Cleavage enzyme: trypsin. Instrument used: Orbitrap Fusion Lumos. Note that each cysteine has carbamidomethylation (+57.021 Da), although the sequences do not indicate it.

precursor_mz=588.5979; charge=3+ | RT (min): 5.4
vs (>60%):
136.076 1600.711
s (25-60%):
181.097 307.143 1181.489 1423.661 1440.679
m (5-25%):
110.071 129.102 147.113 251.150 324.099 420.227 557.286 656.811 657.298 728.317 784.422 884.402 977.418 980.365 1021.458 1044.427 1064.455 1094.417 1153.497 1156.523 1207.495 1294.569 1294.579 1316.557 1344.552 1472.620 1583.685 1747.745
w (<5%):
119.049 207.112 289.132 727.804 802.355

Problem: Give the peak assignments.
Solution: y1 (147.113) | y2 (307.143) | y3 (420.227) | y4 (557.286) | y9 (1156.523) | y10++ (656.811) | y11 (1440.679) | y12 (1600.711) | b2 (324.099) | b7 (980.365) | b8 (1094.417) | b9 (1207.495) | b10 (1344.552) | y1-H2O (129.102) | y2-H2O (289.132) | y11-NH3 (1423.661) | y12-NH3 (1583.685) | a10 (1316.557) | LH internal (251.150) | imm. H (110.071) | imm. Y (136.076)

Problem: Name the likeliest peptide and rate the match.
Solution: YCQRPCDNLHLCK
P(correct): 99%